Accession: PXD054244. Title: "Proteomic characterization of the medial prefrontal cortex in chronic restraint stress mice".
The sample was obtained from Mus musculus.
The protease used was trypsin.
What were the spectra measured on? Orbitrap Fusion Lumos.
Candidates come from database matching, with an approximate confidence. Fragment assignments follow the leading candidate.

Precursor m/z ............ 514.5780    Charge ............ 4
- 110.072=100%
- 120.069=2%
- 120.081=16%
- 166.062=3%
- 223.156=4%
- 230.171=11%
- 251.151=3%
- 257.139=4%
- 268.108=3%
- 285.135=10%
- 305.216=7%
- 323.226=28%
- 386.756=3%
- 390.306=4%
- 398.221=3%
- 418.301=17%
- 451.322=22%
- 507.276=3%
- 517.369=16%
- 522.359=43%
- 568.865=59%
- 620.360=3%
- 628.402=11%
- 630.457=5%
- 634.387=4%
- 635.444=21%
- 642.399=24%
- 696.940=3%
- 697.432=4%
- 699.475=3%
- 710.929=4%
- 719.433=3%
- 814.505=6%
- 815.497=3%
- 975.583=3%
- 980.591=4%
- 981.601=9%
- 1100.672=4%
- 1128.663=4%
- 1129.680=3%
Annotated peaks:
* 522.359 = y2
* 451.322 = y1
* 635.444 = y3
* 418.301 = b1
* 120.081 = Imm-F
* 305.216 = whole tag
* 390.306 = a1
Potential peptides:
- [TMTpro]-LSSLDVFIIGAIAK[TMTpro] - 90%
Precursor mass error: +9.3 ppm
Matched intensity: 27%
Backbone bonds with an ion: 4 of 13
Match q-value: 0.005
Protein match: Peroxisomal membrane protein PMP34 (Slc25a17, O70579)
Position in protein: 200-213
Protein's organism: Mus musculus
Residues whose order the peaks leave open: S2-A11